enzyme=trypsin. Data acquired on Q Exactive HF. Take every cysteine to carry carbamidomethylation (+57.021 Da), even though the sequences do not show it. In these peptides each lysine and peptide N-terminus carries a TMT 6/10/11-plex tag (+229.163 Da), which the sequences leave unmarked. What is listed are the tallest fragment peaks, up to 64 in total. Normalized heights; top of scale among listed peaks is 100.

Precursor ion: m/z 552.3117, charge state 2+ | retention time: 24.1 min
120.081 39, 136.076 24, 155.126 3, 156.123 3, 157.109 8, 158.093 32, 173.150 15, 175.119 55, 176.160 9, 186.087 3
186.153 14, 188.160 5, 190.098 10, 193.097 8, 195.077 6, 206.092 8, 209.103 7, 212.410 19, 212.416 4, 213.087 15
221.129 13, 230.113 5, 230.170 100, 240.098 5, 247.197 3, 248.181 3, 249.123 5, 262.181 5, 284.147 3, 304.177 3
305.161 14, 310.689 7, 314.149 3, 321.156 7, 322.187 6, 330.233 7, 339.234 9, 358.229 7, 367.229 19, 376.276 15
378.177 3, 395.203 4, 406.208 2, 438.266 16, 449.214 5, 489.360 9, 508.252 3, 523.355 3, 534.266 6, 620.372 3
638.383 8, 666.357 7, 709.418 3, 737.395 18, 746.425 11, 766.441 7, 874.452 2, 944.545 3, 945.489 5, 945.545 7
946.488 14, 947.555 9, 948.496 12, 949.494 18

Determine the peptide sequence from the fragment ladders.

The precursor m/z of 552.3117 at charge 2+ translates to a neutral mass of 1102.609 Da.

Beginning at water plus a proton (19.018), read the y ions from the C-terminus:
y1 175.119: +156.101 = R
y3 395.203: +220.084 = a gap consistent with G + Y
y ion 666.357: +271.154 = residues not identified by this step
y ion 737.395: +71.038 = A
From the final y ion to the full peptide (MH+): 366.22 = H with the terminal +229.16

b series, read from the N-terminus, beginning at a proton (1.007):
b1 367.229: +366.222 = H with the terminal +229.16
b2 438.266: +71.037 = A
b4 638.383: +200.117 = a gap consistent with L/I + S, or T + V
b5 709.418: +71.035 = A
b6 766.441: +57.023 = G
Gap between the last b ion and the whole peptide (MH+, less water): 319.16 = a gap consistent with R + Y

b 766.441 plus y 175.119 differs from the neutral mass plus two protons by 163.06 = Y

Together the steps give HA<200.117>AGYR, with each open stretch written as its mass.

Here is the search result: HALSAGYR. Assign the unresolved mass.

LS weighs 200.116, for the gap of 200.117.
Its calculated mass is 1102.609 Da, and the precursor gives 1102.609.

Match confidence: high
Peak identities: immonium Y (136.08), y1-H2O (157.11), y1-NH3 (158.09), y1 (175.12), intact tag (230.17), b4-H2O++ (310.69), y2-NH3 (321.16), a1 (339.23), b1 (367.23), y3-NH3 (378.18), y3 (395.20), b2 (438.27), y4-NH3 (449.21), a3 (523.36), b4-H2O (620.37), b4 (638.38), y6 (666.36), b5 (709.42), y7 (737.40), b6 (766.44)